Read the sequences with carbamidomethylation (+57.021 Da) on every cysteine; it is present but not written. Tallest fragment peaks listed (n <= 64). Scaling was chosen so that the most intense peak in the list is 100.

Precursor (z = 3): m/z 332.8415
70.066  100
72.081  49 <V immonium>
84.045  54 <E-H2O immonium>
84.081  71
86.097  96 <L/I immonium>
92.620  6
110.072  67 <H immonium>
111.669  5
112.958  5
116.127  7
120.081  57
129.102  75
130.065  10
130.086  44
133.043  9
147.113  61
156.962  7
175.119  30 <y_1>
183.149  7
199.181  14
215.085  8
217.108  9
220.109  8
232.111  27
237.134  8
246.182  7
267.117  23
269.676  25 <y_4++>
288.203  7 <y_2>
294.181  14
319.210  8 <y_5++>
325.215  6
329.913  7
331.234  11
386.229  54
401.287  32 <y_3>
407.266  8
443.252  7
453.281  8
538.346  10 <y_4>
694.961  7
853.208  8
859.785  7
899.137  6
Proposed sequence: EDDVHLLR (confidence 0.99)
PTMs: none
Calculated monoisotopic mass: 995.5036 Da
Error: -0.9 ppm
Backbone bonds with an ion: 5 of 7
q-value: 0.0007
Protein: Cytosol aminopeptidase (pepA, O25294)
Protein's organism: Helicobacter pylori
Measured neutral mass: 995.503 Da

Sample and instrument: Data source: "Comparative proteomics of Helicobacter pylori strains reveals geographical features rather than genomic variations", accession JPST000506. Experimental condition: organism: Helicobacter pylori. The peptides result from digestion with trypsin.